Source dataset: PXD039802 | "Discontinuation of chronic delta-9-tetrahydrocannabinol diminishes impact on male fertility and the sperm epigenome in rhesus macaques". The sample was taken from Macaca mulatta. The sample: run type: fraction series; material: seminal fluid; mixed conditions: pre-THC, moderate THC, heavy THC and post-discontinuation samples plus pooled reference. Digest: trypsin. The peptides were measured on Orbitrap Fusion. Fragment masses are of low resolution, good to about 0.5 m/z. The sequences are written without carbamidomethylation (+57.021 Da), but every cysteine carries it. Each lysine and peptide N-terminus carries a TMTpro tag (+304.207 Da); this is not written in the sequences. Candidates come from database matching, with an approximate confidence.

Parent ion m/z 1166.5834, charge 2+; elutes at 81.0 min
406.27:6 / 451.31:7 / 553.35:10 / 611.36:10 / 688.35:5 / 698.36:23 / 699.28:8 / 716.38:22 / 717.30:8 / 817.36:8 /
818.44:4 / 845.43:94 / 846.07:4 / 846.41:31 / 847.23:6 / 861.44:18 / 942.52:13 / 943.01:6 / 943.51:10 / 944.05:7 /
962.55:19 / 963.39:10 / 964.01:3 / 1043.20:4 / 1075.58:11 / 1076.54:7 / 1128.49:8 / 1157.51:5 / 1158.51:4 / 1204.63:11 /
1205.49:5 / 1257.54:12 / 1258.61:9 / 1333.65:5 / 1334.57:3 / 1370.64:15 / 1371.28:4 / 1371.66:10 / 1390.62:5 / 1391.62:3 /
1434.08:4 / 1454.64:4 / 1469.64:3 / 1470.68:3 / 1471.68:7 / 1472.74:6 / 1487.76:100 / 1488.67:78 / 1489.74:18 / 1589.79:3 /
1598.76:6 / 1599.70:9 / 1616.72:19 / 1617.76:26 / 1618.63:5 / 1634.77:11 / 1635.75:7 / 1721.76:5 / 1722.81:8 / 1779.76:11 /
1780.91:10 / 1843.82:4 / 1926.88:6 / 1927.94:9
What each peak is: 451.31 y1; 611.36 y2; 861.44 y4; 962.55 y5; 1075.58 y6; 1204.63 y7; 1333.65 y8; 1390.62 y9; 1487.76 y10; 1616.72 y11; 1779.76 y12; 1926.88 y13; 964.01 y13(2+); 406.27 b1; 553.35 b2; 716.38 b3; 845.43 b4; 942.52 b5; 1128.49 b7; 1257.54 b8; 1370.64 b9; 1471.68 b10; 1634.77 b11; 1721.76 b12; 1469.64 y10-18; 1470.68 y10-17; 1598.76 y11-18; 1599.70 y11-17; 1617.76 b11-17; 688.35 a3; 817.36 a4; 698.36 y3 or b3-18; 1157.51 p-18(2+); 717.30 b3 M+1; 963.39 y5 M+1; 1076.54 y6 M+1; 1205.49 y7 M+1; 1258.61 b8 M+1; 1334.57 y8 M+1; 1391.62 y9 M+1; 1472.74 b10 M+1; 1488.67 y10 M+1; 1618.63 b11-17 M+1; 1635.75 b11 M+1; 1780.91 y12 M+1
Likeliest peptide: TFYEPGEEITYSCK
Assignment confidence: 0.99
Monoisotopic mass: 2331.1590 Da
Mass error: -2.9 ppm
Bond coverage: 13 of 13
Neutral mass: 2331.152 Da